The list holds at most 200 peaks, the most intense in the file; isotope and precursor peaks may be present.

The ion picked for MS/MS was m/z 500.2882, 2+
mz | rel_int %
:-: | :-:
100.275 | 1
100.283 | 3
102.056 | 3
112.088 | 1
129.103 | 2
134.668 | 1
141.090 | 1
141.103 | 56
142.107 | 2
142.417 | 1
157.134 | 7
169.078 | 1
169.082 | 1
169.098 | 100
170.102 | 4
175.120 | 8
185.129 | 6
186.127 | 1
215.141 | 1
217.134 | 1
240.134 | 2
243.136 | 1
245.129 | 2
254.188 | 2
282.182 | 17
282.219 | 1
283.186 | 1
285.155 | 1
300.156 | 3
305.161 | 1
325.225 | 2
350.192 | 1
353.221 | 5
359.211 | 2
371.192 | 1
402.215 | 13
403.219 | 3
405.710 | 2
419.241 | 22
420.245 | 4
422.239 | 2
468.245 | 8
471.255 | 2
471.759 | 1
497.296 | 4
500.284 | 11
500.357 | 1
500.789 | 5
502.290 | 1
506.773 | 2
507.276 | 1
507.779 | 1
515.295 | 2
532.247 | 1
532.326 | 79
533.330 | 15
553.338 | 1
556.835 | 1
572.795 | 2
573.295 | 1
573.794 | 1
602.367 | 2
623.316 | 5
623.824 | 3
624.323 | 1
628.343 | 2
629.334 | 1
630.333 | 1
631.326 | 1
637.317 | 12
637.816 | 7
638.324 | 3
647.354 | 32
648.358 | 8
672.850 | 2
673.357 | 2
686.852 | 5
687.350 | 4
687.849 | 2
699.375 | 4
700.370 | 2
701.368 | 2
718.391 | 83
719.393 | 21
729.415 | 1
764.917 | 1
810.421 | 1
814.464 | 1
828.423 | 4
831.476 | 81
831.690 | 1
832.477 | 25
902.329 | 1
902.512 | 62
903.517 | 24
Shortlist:
1. PAIADIPFR: 99%
Modified residues: none | Intensity explained: 85% | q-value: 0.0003 | Measured neutral mass: 998.562 Da
Annotated peaks: 112.088 is imm R-NH3, 141.103 is a2, 142.107 is a2 13C, 157.134 is int(AI-CO), 169.098 is b2, 170.102 is b2 13C, 175.120 is y1, 185.129 is int(AI), 217.134 is int(PF-CO), 245.129 is int(PF), 254.188 is a3, 282.182 is b3, 283.186 is b3 13C, 300.156 is int(IAD), 305.161 is y2-NH3, 325.225 is a4, 353.221 is b4, 371.192 is int(AIAD), 402.215 is y3-NH3, 403.219 is y3-NH3 13C, 419.241 is y3, 420.245 is y3 13C, 468.245 is b5, 500.284 is p++, 500.789 is p++ 13C, 515.295 is y4-NH3, 532.326 is y4, 533.330 is y4 13C, 647.354 is y5, 648.358 is y5 13C, 718.391 is y6, 719.393 is y6 13C, 831.476 is y7, 832.477 is y7 13C, 902.512 is y8, 903.517 is y8 13C

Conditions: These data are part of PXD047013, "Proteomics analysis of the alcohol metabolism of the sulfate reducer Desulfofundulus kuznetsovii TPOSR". The biological material was derived from Desulfofundulus sp. TPOSR. The sample: strain: TPOSR (DSM 110707); genome: GCF_011393055.1; material: cells; treatment: lactate (20 mM) as electron donor; time: mid-exponential phase. Proteins were digested with trypsin. Spectra from Orbitrap Exploris 480, fragmentation method HCD.